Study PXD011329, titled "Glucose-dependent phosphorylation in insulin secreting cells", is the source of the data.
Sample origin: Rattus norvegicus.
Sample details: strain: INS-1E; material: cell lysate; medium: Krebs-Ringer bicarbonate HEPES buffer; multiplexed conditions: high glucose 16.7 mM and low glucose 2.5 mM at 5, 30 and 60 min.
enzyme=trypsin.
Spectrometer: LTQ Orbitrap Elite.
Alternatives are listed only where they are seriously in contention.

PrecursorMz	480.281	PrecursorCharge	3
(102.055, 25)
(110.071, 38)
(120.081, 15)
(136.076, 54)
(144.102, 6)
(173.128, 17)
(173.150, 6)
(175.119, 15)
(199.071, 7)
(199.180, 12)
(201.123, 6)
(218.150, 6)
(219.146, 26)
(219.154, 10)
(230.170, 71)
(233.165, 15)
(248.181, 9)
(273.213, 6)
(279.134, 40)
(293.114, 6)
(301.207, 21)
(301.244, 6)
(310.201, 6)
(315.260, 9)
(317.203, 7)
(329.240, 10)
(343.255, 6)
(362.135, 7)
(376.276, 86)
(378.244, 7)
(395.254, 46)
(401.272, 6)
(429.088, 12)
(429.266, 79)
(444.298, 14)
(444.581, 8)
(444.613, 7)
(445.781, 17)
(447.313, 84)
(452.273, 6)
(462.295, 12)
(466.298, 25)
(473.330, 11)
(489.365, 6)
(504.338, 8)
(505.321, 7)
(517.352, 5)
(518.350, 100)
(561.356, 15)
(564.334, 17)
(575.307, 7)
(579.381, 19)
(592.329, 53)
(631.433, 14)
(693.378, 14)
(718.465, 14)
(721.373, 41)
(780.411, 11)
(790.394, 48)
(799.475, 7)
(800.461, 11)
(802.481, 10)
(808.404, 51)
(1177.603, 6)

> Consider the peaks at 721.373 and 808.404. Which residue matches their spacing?
Gap 87.031: serine (S), residue mass 87.032.

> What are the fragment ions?
- y1 +K(+229.16), 376.28
- y2 +A, 447.31
- y3 +A, 518.35
- y4 +L, 631.43
- y5 +S, 718.47
- b1 +(+229.16)-A, 301.21
- b2 +Q, 429.27
- b3 +Y, 592.33
- b4 +E, 721.37
- b5 +S, 808.40
- b3-NH3, 575.31
- b5-H2O, 790.39
- a1, 273.21
- a2, 401.27
- a3, 564.33
- a4, 693.38
- a5, 780.41
- int(SL-CO), 173.13
- int(SL), 201.12
- int(YE), 293.11
- immonium E, 102.06
- immonium Y, 136.08
- intact tag, 230.17

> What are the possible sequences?
(+229.16)-AQYESLAAK(+229.16)
Match probability: 0.99

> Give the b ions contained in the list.
b1, b2, b3, b4 and b5.